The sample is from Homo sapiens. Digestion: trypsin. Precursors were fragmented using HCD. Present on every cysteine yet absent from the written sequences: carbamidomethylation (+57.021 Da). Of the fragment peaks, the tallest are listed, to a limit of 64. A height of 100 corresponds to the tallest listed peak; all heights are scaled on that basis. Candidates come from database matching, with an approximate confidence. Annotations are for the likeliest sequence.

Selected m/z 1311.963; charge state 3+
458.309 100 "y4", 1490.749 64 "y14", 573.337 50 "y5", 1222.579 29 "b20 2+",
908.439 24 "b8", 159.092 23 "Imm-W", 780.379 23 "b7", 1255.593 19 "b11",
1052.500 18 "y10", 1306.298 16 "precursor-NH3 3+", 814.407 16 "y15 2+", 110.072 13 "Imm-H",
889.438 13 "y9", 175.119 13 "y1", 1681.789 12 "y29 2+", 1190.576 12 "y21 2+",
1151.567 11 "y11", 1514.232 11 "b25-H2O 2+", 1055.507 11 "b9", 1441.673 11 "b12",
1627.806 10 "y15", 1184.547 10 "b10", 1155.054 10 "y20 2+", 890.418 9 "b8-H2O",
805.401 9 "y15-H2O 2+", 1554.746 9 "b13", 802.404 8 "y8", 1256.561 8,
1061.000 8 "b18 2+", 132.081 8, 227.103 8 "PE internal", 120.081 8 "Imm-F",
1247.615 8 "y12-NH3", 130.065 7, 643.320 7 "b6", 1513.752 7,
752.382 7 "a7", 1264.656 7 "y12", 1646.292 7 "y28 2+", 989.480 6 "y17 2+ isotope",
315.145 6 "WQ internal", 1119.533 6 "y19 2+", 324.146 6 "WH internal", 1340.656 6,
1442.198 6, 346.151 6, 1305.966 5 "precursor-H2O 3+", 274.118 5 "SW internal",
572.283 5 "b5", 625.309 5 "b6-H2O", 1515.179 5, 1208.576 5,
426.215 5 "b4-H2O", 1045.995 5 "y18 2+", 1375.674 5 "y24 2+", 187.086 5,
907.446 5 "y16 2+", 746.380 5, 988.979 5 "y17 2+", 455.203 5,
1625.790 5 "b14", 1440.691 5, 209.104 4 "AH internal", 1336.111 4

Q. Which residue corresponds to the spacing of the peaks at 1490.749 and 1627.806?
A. Observed difference: 137.057. Matching residue: histidine (H). Residue mass: 137.059.

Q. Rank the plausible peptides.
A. VASWQAHQFEAWIAAFNYWHPEIVYSGGDDGLLR
Est. probability: 0.99
Alternative assignments: n/a

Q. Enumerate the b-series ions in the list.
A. b5, b6, b7, b8, b9, b10, b11, b12, b13, b14, b18 and b20.

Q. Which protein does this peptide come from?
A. Diphthine methyltransferase (DPH7, Q9BTV6), residues 188 to 221.